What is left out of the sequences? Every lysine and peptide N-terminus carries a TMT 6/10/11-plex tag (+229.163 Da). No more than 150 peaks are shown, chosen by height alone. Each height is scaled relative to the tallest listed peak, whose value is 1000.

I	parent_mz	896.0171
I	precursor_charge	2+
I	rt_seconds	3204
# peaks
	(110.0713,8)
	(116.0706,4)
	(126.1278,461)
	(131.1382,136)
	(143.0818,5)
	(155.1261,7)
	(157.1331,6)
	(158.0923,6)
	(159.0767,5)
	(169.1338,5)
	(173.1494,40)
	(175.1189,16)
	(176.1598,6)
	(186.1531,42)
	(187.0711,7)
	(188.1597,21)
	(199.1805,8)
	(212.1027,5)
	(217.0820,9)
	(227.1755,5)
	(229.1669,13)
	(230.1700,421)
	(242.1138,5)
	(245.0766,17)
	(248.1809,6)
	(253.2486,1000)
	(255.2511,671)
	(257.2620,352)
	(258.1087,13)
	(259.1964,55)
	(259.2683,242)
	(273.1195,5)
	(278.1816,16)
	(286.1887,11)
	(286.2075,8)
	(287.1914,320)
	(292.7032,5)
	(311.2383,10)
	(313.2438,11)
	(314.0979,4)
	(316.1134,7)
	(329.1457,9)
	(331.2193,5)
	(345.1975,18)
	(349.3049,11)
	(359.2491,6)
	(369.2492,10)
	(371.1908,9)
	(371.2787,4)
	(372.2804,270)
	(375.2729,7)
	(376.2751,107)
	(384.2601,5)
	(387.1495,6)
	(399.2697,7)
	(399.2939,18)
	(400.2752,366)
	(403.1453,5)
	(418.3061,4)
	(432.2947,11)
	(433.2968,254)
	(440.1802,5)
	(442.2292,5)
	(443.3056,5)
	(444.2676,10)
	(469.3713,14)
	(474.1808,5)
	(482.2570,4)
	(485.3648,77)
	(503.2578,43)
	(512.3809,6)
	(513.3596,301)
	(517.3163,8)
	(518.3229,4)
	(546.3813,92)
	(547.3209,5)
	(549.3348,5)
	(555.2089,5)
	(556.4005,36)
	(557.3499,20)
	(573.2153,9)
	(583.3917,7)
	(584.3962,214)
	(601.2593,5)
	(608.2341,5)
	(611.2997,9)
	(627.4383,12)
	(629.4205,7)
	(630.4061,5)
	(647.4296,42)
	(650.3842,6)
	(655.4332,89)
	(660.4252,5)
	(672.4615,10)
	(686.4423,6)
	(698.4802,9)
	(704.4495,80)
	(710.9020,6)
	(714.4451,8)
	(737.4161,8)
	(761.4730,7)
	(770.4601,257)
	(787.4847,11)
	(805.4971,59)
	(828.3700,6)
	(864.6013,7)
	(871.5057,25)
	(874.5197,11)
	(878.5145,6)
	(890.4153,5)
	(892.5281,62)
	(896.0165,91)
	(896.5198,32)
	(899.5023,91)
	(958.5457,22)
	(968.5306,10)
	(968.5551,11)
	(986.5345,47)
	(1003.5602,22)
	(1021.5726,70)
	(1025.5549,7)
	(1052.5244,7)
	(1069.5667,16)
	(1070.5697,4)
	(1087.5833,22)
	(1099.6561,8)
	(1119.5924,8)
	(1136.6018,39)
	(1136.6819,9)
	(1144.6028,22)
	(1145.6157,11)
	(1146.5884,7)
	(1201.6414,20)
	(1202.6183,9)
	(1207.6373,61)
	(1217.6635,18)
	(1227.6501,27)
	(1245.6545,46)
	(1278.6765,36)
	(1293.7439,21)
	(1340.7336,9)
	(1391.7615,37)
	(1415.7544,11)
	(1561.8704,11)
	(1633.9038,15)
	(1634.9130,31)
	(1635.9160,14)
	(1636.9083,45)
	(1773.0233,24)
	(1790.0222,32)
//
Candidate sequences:
#1 GILAADESTGTIGK (almost certain)
PTMs: only the fixed ones
Elemental formula: C72[13C]8H137N17[15N]2O26
Precursor mass error: +0.3 ppm
Residues whose order the peaks leave open: none
Peaks accounted for: y1+ = 376.2751, y2+ = 433.2968, y3+ = 546.3813, y4+ = 647.4296, y5+ = 704.4495, y6+ = 805.4971, y7+ = 892.5281, y8+ = 1021.5726, y9+ = 1136.6018, y10+ = 1207.6373, y11+ = 1278.6765, y12+ = 1391.7615, b1+ = 287.1914, b2+ = 400.2752, b3+ = 513.3596, b4+ = 584.3962, b5+ = 655.4332, b6+ = 770.4601, b7+ = 899.5023, b8+ = 986.5345, b9+ = 1087.5833, b10+ = 1144.6028, b11+ = 1245.6545, b13+ = 1415.7544, y1-NH3+ = 359.2491, y4-H2O+ = 629.4205, y4-NH3+ = 630.4061, y5-H2O+ = 686.4423, y6-H2O+ = 787.4847, y7-H2O+ = 874.5197, y8-H2O+ = 1003.5602, b8-H2O+ = 968.5306, b9-H2O+ = 1069.5667, b11-H2O+ = 1227.6501, b12-H2O+ = 1340.7336, a1+ = 259.1964, a2+ = 372.2804, a3+ = 485.3648, a4+ = 556.4005, a5+ = 627.4383, a7+ = 871.5057, a8+ = 958.5457, a11+ = 1217.6635, p++ = 896.0165, internal AA = 143.0818, internal TG = 159.0767, internal AD = 187.0711, internal IL-CO = 199.1805, internal ES = 217.0820, internal IL = 227.1755, internal DE = 245.0766, internal AAD = 258.1087, internal ADE = 316.1134, internal ILAA = 369.2492, internal LAAD = 371.1908, internal AADE = 387.1495, internal ADES = 403.1453, intact tag = 230.1700, reporter = 126.1278, reporter = 131.1382, p++ isotope = 896.5198, b9-H2O+ isotope = 1070.5697, b10+ isotope = 1145.6157

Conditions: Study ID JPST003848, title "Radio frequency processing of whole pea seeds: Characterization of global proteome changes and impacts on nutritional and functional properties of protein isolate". organism=Lathyrus oleraceus subsp. oleraceus. Experimental condition: material: seed protein isolate. The digest was prepared with trypsin. Acquisition instrument: Q Exactive.